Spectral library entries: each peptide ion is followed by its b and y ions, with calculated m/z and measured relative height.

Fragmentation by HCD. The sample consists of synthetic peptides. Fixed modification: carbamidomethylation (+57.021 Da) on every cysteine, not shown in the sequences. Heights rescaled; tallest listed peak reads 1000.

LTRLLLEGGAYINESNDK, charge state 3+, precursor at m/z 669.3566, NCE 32
1) 706.300/1000 "y6"
2) 1024.615/597 "b10"
3) 819.384/592 "y7"
4) 463.215/335 "y4"
5) 953.578/328 "b9"
6) 982.448/297 "y8"
7) 1187.678/254 "b11"
8) 597.408/213 "b5"
9) 710.492/212 "b6"
10) 839.535/207 "b7"
11) 592.257/201 "y5"
12) 147.113/116 "y1"
13) 376.183/109 "y3"
14) 1167.528/94 "y11"
15) 262.140/81 "y2"
16) 896.556/81 "b8"
17) 215.139/79 "b2"
18) 477.293/66 "b9^2"
19) 371.240/50 "b3"
20) 1053.485/44 "y9"
21) 484.324/44 "b4"
22) 410.196/37 "y7^2"
23) 512.811/35 "b10^2"
24) 1110.506/33 "y10"
25) 420.271/22 "b7^2"
26) 491.727/22 "y8^2"
27) 448.782/18 "b8^2"
28) 946.989/18 "y17^2"
29) 1296.570/18 "y12"
30) 186.124/10 "b3^2"

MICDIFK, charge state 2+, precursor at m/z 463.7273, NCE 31
1) 682.323/1000 "y5"
2) 294.181/411 "y2"
3) 795.407/386 "y6"
4) 407.265/176 "y3"
5) 147.113/153 "y1"
6) 245.132/118 "b2"
7) 522.292/118 "y4"
8) 520.189/45 "b4"
9) 398.207/38 "y6^2"
10) 405.162/15 "b3"
11) 341.665/11 "y5^2"
12) 633.273/4 "b5"

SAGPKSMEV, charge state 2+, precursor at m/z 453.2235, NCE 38
1) 118.086/1000 "y1"
2) 159.076/620 "b2"
3) 528.278/420 "b6"
4) 659.318/244 "b7"
5) 441.246/183 "b5"
6) 216.098/134 "b3"
7) 788.361/86 "b8"
8) 747.371/72 "y7"
9) 690.349/54 "y6"
10) 313.151/53 "b4"
11) 593.296/50 "y5"
12) 247.129/30 "y2"

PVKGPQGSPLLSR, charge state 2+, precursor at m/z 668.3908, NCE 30
1) 570.330/1000 "y11^2"
2) 1011.558/704 "y10"
3) 954.537/290 "y9"
4) 325.223/169 "b3"
5) 197.128/168 "b2"
6) 619.864/140 "y12^2"
7) 1139.653/133 "y11"
8) 382.245/117 "b4"
9) 729.425/114 "y7"
10) 585.372/86 "y5"
11) 175.119/63 "y1"
12) 751.410/48 "b8"
13) 477.772/34 "y9^2"
14) 672.404/33 "y6"
15) 607.356/29 "b6"
16) 262.151/28 "y2"
17) 664.378/25 "b7"

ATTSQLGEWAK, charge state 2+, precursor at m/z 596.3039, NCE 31
1) 590.293/1000 "y5"
2) 703.377/724 "y6"
3) 918.468/640 "y8"
4) 1019.516/598 "y9"
5) 173.092/390 "b2"
6) 404.229/358 "y3"
7) 831.436/356 "y7"
8) 147.113/308 "y1"
9) 218.150/198 "y2"
10) 533.272/124 "y4"
11) 510.261/76 "y9^2"
12) 459.738/60 "y8^2"
13) 416.222/53 "y7^2"
14) 602.314/52 "b6"
15) 489.230/45 "b5"
16) 560.785/45 "y10^2"
17) 361.172/43 "b4"

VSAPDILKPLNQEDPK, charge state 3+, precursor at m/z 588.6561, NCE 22
1) 753.912/1000 "y13^2"
2) 832.946/504 "y15^2"
3) 789.430/464 "y14^2"
4) 244.166/369 "y2"
5) 187.108/115 "b2"
6) 760.901/112 "b14^2"
7) 705.385/68 "y12^2"
8) 591.330/64 "y10^2"
9) 940.473/50 "y8"
10) 258.145/47 "b3"
11) 647.872/29 "y11^2"
12) 703.388/21 "b13^2"

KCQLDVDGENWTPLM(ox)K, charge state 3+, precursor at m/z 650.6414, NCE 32
1) 504.285/1000 "y4"
2) 605.333/582 "y5"
3) 645.302/516 "b5"
4) 147.113/371 "y1"
5) 294.148/310 "y2"
6) 744.371/243 "b6"
7) 859.398/199 "b7"
8) 791.412/191 "y6"
9) 1159.505/187 "b10"
10) 1045.462/164 "b9"
11) 905.455/154 "y7"
12) 916.419/136 "b8"
13) 530.276/108 "b4"
14) 252.646/92 "y4^2"
15) 289.133/91 "b2"
16) 673.296/89 "b11^2"
17) 407.232/70 "y3"
18) 1091.519/52 "y9"
19) 303.170/52 "y5^2"
20) 323.155/49 "b5^2"
21) 710.824/44 "y12^2"

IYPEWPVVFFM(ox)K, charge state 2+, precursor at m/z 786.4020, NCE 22
1) 648.328/1000 "y10^2"
2) 1295.649/131 "y10"
3) 883.475/120 "y7"
4) 786.382/69 "b6"
5) 277.155/56 "b2"
6) 729.860/53 "y11^2"
7) 1069.554/52 "y8"
8) 689.329/32 "b5"
9) 535.281/21 "y8^2"
10) 588.285/21 "y4"
11) 1198.597/13 "y9"
12) 503.250/11 "b4"
13) 687.353/8 "y5"
14) 441.217/8 "y3"
15) 984.519/6 "b8"
16) 374.207/4 "b3"
17) 294.148/3 "y2"
18) 1131.587/3 "b9"
19) 147.113/2 "y1"
20) 885.451/1 "b7"